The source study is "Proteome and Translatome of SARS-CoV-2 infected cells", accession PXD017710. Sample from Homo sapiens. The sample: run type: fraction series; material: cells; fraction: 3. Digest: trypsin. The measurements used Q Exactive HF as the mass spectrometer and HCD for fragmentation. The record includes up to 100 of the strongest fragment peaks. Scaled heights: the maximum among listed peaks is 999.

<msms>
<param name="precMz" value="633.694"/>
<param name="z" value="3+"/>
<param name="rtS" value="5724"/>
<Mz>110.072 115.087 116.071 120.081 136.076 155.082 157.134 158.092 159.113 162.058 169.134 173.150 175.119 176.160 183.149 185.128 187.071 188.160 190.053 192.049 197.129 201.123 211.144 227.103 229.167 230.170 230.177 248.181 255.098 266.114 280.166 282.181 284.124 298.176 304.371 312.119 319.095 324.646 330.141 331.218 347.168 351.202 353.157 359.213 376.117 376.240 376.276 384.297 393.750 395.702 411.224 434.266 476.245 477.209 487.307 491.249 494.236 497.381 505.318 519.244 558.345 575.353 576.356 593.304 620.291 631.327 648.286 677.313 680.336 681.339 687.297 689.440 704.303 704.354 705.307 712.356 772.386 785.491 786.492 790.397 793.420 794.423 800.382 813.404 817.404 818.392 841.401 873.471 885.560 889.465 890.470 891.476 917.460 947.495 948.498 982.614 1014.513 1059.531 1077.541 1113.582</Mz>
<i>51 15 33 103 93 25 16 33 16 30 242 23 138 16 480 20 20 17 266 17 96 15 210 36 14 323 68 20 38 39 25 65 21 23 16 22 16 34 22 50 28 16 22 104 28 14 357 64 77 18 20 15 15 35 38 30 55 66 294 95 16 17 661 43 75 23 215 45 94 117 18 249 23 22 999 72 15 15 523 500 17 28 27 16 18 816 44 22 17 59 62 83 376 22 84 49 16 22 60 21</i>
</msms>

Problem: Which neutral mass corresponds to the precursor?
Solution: 1898.060 Da [(m/z − 1.00728) × 3].

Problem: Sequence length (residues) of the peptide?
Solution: Its length is 13 residues.

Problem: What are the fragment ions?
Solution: 376.276 is y1 +K(+229.16) | 505.318 is y2 +E | 576.356 is y3 +A | 689.440 is y4 +L | 786.492 is y5 +P | 393.750 is y5++ | 885.560 is y6 +V | 982.614 is y7 +P | 359.213 is b1 +(+229.16)-E | 519.244 is b2 +C(+57.02) | 648.286 is b3 +E | 705.307 is b4 +G | 818.392 is b5 +I | 917.460 is b6 +V | 1014.513 is b7 +P | 1113.582 is b8 +V | 487.307 is y2-H2O | 558.345 is y3-H2O | 280.166 is y3-NH3++ | 687.297 is b4-H2O | 800.382 is b5-H2O | 331.218 is a1 | 491.249 is a2 | 620.291 is a3 | 677.313 is a4 | 790.397 is a5 | 889.465 is a6 | 157.134 is int. LA-CO | 169.134 is int. VP-CO | 183.149 is int. PL-CO | 185.128 is int. LA | 187.071 is int. EG | 197.129 is int. VP | 211.144 is int. PL | 282.181 is int. PLA | 411.224 is int. PLAE | 230.170 is cleaved tag | 890.470 is a6 M+1

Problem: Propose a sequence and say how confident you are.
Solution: (+229.16)-EC(+57.02)EGIVPVPLAEK(+229.16) - 99%

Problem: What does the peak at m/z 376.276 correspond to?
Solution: m/z 376.276 is y1: the last residue (K), charge 1+.

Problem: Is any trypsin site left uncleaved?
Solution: None were missed.